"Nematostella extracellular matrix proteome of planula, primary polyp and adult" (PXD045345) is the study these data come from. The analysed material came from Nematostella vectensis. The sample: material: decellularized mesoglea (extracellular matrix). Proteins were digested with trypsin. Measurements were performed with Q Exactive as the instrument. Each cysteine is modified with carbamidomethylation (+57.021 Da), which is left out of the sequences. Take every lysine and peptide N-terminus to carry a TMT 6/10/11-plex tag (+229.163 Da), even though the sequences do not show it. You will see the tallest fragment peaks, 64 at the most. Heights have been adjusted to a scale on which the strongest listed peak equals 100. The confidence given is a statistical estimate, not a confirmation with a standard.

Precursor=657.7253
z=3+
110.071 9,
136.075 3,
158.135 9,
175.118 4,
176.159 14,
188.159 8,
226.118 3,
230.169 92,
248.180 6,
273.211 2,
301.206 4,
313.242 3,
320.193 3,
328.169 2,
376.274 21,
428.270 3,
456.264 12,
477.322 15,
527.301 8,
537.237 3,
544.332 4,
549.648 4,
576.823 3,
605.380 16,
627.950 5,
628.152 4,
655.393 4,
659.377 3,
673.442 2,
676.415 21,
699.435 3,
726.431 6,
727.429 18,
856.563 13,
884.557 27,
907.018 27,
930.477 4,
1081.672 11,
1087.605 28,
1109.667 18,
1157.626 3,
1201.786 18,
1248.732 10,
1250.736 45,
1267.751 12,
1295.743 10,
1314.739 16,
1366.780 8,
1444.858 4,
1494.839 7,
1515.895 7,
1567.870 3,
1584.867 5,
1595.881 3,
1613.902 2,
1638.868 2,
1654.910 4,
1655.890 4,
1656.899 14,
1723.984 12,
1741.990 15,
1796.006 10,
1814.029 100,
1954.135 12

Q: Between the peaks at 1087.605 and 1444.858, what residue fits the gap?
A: Observed 357.253, residue mass 357.258, matched to lysine (K) with a TMT 6/10/11-plex tag.

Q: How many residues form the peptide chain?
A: Residue count: 11.

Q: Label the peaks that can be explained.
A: 376.274 (y1) | 477.322 (y2) | 605.380 (y3) | 676.415 (y4) | 1087.605 (y7) | 1444.858 (y8) | 1515.895 (y9) | 456.264 (b2) | 527.301 (b3) | 884.557 (b4) | 1109.667 (b6) | 1295.743 (b7) | 1366.780 (b8) | 1494.839 (b9) | 1595.881 (b10) | 428.270 (a2) | 856.563 (a4) | 1081.672 (a6) | 1267.751 (a7) | 655.393 (EAKP internal) | 230.169 (tag ion)

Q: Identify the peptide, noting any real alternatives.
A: PEAKPQWAQTK
ID confidence: almost certain, 99%

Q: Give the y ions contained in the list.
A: y1, y2, y3, y4, y7, y8 and y9.

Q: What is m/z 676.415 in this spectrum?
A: The peak at m/z 676.415 is the ion y4, which here means the last 4 residues (AQTK), charge 1+.